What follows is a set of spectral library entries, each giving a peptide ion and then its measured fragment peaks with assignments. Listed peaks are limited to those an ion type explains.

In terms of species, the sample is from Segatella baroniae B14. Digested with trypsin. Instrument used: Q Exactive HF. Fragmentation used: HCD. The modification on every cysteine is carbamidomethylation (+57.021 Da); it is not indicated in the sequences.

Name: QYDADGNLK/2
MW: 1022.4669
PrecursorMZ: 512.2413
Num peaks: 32
84.045 194 immonium Q-17
84.081 285 immonium K-17
86.097 999 immonium L/I
87.056 52 immonium N
88.040 140 immonium D
101.071 105 a1
129.102 362 y1-18
130.087 222 y1-17
136.076 375 immonium Y
147.113 325 y1
159.076 133 internal-DA-28
187.071 52 internal-DA
200.139 48 internal-NL-28
228.133 87 internal-NL
260.197 121 y2
264.134 232 a2
274.119 77 b2-18
275.102 320 b2-17
287.099 115 internal-DGN
374.238 55 y3
389.144 136 b3-18
390.129 262 b3-17
431.261 296 y4
460.183 66 b4-18
503.235 614 precursor-18^2
546.288 708 y5
575.211 118 b5-18
617.326 379 y6
632.236 44 b6-18
714.342 51 y7-18
732.352 448 y7
746.273 205 b7-18
How sure: 99%

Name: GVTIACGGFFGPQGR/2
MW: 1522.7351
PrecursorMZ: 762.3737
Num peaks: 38
120.081 45 immonium F
129.102 147 a2
133.043 29 immonium C(cam)
157.097 114 b2
175.119 37 y1
185.128 33 internal-IA
187.144 185 internal-TI-28
197.128 26 internal-TI-18
215.139 91 internal-TI
232.075 39 internal-AC
232.140 85 y2
240.134 357 b3-18
258.144 392 b3
275.079 27 internal-CGG
286.175 33 internal-TIA
353.218 160 b4-18
371.228 51 b4
414.270 43 a5
424.255 67 b5-18
440.225 32 y4-17
442.265 39 b5
457.251 137 y4
497.246 51 y5-17
514.273 368 y5
541.744 33 y10^2
577.263 23 y11^2
584.288 25 b6-18
644.316 25 y6-17
661.341 281 y6
808.408 126 y7
865.430 208 y8
922.452 668 y9
1065.457 52 y10-17
1082.482 865 y10
1136.489 28 y11-17
1153.519 999 y11
1266.604 127 y12
1367.653 54 y13
How sure: 99%